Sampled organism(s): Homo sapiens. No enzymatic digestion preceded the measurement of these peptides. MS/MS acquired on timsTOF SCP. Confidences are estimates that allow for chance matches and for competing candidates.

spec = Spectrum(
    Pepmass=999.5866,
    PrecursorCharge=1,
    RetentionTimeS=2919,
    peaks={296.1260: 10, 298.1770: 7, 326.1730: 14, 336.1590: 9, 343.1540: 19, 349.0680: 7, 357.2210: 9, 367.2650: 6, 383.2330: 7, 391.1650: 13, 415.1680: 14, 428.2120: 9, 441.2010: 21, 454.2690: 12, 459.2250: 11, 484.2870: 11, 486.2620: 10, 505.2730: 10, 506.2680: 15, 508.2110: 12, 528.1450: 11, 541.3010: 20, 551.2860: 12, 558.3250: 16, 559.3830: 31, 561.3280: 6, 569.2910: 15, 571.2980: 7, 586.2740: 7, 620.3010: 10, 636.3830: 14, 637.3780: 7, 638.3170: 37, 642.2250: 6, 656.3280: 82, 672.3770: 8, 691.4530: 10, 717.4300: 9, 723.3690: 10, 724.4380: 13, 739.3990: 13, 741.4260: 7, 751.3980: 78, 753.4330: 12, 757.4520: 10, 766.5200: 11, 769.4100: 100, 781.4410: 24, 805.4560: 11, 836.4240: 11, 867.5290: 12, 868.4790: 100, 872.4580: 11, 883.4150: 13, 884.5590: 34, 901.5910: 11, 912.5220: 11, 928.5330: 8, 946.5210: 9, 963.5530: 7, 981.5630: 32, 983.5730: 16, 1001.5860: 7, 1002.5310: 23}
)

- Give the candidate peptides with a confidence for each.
  DPLDKSIVI [confident, 99%]

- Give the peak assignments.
  a3 (298.18); b3 (326.17); b4 (441.20); internal PLDK (454.27); a5 (541.30); b5-H2O (551.29); y5 (559.38); b5 (569.29); b6-H2O (638.32); b6 (656.33); a7 (741.43); b7-H2O (751.40); b7 (769.41); y8-NH3 (867.53); b8 (868.48); y8 (884.56); p-H2O (981.56)